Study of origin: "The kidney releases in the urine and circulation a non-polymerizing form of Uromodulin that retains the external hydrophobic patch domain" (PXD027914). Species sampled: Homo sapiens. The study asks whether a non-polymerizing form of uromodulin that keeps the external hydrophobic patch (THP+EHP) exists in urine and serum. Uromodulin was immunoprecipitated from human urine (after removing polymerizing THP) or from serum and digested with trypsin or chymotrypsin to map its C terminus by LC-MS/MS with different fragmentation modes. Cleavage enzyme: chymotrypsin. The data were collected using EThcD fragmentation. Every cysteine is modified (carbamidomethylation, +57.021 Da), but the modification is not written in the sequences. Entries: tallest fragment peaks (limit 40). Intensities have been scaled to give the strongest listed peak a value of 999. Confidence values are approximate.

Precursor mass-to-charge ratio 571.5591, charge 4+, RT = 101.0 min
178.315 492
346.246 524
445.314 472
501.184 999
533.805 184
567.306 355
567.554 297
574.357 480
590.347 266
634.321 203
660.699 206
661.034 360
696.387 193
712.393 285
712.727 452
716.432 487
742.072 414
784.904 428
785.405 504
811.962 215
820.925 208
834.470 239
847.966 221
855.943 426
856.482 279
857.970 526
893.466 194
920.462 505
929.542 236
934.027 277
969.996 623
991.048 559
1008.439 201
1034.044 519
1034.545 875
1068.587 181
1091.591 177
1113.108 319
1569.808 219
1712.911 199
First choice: SLKVEAANVHIDPKFISNGPF [0.99]
Modifications: none | Formula: C105H163N27O30 | Explained intensity: 67% | Bond coverage: 13 of 20 | Protein: Cadherin-11 (CDH11, P55287) | Protein positions: 344-364 | Stretches of unproven order: S1-L2, N8-V9, D12-P13, K14-F15, I16-S17, G19-P20
Labelled peaks: 346.246 [c3] | 445.314 [c4] | 533.805 [c10^2] | 567.306 [precursor-17^4] | 567.554 [precursor-17^4 iso1] | 574.357 [c5] | 590.347 [c11^2] | 634.321 [y6] | 661.034 [c18^3] | 696.387 [c13^2] | 712.393 [c20^3] | 712.727 [c20^3 iso1] | 716.432 [c7] | 784.904 [z14^2] | 785.405 [z14^2 iso1] | 855.943 [z16^2] | 893.466 [z8] | 920.462 [z17^2] | 929.542 [c9] | 934.027 [c17^2] | 969.996 [z18^2] | 991.048 [c18^2] | 1034.044 [z19^2] | 1034.545 [z19^2 iso1] | 1569.808 [z14+1]